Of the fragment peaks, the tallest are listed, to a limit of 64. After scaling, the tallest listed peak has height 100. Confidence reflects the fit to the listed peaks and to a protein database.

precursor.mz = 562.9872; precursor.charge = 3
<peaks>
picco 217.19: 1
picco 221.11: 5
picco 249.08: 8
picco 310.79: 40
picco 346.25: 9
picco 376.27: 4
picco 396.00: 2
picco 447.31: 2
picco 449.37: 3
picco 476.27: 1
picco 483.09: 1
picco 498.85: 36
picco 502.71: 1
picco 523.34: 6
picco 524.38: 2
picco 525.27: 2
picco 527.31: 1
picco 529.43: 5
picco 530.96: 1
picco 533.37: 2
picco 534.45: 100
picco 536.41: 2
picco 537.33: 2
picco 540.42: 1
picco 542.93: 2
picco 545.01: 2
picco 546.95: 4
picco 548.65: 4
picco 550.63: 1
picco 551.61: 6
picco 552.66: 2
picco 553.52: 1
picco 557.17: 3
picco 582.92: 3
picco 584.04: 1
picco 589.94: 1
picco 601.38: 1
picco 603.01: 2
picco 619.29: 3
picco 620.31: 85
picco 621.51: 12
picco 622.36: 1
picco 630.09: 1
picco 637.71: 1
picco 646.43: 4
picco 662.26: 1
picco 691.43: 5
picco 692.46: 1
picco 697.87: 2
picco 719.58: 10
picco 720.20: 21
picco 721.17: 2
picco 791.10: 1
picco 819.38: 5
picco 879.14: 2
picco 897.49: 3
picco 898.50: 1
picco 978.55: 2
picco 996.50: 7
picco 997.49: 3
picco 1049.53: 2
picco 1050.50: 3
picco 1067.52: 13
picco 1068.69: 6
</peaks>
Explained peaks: 534.45 [b10^2], 620.31 [y3], 310.79 [y3^2], 498.85 [b9^2], 720.20 [y11^2], 1067.52 [b10], 346.25 [y4^2], 249.08 [b2], 996.50 [b9], 1068.69 [b10 iso1], 523.34 [y2], 529.43 [y8^2], 221.11 [a2], 691.43 [y4], 376.27 [y1], 646.43 [y10^2], 897.49 [b8], 997.49 [b9 iso1], 449.37 [b8^2], 582.92 [b11^2], 1049.53 [b10-18], 524.38 [y2 iso1], 898.50 [b8 iso1], 692.46 [y4 iso1]
Candidate sequences:
1. TFFSFPAVVAPFK(+229.16) - firm, 99%
Mods: a TMT 6/10/11-plex tag on K13
Formula: C83[13C]4H124N15[15N]O18
Error: +0.8 ppm
Explained intensity: 80%
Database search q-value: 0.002
Taxon: Homo sapiens
Neutral mass: 1685.940 Da
Residues the ladder does not order: T1-F2, S4-F5, P6-V8

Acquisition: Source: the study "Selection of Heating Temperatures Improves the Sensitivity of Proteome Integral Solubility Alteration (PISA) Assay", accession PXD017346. Organism: Homo sapiens. Sample details: material: cell line lysate. Peptides were generated by digestion with trypsin. Precursors were fragmented using CID; instrument: Orbitrap Fusion. Fragment m/z values are accurate only to about 0.5.